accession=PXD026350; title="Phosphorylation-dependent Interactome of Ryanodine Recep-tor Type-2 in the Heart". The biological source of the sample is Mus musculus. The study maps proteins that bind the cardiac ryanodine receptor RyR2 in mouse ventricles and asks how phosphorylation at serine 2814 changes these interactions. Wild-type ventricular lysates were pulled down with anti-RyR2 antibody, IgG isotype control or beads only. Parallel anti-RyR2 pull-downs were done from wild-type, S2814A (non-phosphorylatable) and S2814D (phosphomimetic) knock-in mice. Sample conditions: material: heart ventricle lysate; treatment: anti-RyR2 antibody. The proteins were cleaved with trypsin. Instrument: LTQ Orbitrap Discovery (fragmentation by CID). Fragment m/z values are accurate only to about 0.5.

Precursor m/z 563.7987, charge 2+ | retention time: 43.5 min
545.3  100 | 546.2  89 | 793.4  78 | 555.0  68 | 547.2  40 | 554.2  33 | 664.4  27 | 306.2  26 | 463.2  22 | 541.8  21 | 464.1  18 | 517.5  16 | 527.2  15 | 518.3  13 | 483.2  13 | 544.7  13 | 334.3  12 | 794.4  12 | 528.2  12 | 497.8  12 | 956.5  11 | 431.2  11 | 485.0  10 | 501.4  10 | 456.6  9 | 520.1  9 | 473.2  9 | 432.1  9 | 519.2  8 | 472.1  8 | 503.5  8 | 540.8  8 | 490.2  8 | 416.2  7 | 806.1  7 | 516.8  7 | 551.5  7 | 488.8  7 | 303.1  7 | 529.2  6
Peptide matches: {"[Carbamidomethyl]-IYEFTLQR": "80%", "anything else": "20%"}
Matched peaks:
ion	m/z
y2	303.1
a2	306.2
b2	334.3
y3	416.2
b3	463.2
y4	517.5
p-18(2+)	555.0
y5	664.4
y6	793.4
y6 M+1	794.4
y7	956.5